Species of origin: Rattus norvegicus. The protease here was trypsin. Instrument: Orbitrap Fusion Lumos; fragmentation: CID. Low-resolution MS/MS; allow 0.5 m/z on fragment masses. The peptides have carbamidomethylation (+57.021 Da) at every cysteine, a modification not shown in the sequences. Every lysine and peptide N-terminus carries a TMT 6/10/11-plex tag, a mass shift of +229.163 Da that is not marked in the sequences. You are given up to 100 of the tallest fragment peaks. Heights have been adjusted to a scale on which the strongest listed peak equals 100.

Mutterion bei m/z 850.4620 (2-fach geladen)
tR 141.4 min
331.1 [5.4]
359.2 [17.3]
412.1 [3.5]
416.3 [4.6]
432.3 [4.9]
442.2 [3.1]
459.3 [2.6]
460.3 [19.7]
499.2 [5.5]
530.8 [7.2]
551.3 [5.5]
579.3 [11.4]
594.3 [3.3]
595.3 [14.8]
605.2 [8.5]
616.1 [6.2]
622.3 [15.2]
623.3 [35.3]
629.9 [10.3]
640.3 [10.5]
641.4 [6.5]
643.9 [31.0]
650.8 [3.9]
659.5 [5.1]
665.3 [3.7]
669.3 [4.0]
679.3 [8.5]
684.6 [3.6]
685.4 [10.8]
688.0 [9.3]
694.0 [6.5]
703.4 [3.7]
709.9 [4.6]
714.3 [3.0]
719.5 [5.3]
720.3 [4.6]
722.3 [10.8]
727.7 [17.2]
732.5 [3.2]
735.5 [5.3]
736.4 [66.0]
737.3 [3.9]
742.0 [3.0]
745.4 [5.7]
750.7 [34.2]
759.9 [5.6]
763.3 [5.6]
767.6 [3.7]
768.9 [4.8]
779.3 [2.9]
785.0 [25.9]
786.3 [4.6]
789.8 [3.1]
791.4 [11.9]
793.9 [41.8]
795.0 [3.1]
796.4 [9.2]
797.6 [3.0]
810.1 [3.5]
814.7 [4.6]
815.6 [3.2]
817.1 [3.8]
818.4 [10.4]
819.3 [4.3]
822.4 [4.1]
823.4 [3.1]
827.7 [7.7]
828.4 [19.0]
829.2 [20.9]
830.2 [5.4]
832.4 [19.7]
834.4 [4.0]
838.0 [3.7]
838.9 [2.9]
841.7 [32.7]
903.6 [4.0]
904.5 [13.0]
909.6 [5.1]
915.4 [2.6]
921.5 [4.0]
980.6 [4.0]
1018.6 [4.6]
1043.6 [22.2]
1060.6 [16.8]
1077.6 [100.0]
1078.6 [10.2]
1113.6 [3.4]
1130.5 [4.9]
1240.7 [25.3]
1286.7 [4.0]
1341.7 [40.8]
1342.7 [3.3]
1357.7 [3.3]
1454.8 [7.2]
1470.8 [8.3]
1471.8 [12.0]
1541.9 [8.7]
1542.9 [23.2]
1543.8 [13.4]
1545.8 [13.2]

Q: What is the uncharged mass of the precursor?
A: Neutral mass: 1698.909 Da; formula: (m/z − 1.00728) × 2.

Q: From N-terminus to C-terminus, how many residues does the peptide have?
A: 13 amino acid residues.

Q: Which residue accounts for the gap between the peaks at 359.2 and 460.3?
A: Measured gap 101.1 versus residue mass 101.0: a match to threonine (T).

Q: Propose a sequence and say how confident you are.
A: ETYPALRPEANPL - 0.99

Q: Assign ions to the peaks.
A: 640.3: y6; 796.4: y7; 909.6: y8; 980.6: y9; 1077.6: y10; 1240.7: y11; 1341.7: y12; 359.2: b1; 460.3: b2; 623.3: b3; 791.4: b5; 904.5: b6; 1060.6: b7; 579.3: b8^2; 1286.7: b9; 643.9: b9^2; 1357.7: b10; 1471.8: b11; 736.4: b11^2; 785.0: b12^2; 622.3: y6-H2O; 779.3: y7-NH3; 442.2: b2-H2O; 605.2: b3-H2O; 1043.6: b7-NH3; 1454.8: b11-NH3; 331.1: a1; 432.3: a2; 595.3: a3; 841.7: precursor-H2O^2; 797.6: y7+i; 1078.6: y10+i; 1342.7: y12+i